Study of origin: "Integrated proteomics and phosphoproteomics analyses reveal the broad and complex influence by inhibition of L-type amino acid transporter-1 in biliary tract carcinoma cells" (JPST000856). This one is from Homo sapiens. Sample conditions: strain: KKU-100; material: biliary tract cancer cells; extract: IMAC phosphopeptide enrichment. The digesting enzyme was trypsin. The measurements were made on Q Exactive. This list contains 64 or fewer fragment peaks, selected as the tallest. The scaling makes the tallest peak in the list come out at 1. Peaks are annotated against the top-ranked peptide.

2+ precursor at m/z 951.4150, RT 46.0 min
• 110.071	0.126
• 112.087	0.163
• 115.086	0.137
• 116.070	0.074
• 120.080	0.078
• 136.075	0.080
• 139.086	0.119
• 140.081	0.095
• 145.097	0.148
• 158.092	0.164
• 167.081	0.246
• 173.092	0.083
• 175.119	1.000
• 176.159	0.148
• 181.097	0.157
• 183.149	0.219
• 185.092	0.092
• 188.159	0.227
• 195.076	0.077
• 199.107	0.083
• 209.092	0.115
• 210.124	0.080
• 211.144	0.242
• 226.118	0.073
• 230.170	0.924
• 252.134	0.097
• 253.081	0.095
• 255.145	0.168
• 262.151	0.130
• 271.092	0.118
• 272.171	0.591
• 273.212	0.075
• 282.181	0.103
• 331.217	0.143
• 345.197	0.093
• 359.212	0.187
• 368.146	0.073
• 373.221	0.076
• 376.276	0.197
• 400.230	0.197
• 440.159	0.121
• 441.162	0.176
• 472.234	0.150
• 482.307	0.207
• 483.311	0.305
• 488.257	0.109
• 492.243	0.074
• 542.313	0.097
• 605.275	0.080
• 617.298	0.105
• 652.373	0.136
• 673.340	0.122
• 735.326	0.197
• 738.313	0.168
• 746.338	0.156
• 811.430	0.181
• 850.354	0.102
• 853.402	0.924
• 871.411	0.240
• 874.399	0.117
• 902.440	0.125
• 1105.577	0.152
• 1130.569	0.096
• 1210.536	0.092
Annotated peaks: y1 175.119 | y2 272.171 | b1 359.212 | b2 488.257 | b3 617.298 | b4 746.338 | b5 874.399 | y1-NH3 158.092 | y2-NH3 255.145 | y7-H3PO4 673.340 | a1 331.217 | imm(R-NH3) 112.087 | imm(F) 120.080 | tag ion 230.170
Proposed peptides:
1. [TMT6plex]-EEEEQQEGGFAS[Phospho]PR: high, 90%
Theoretical neutral mass: 1900.8043 Da
Mass error: +5.9 ppm
Bond coverage: 7 of 13
Protein match: E3 ubiquitin-protein ligase UHRF1 (UHRF1, Q96T88)
Species: Homo sapiens
Stretches of unproven order: Q6-S12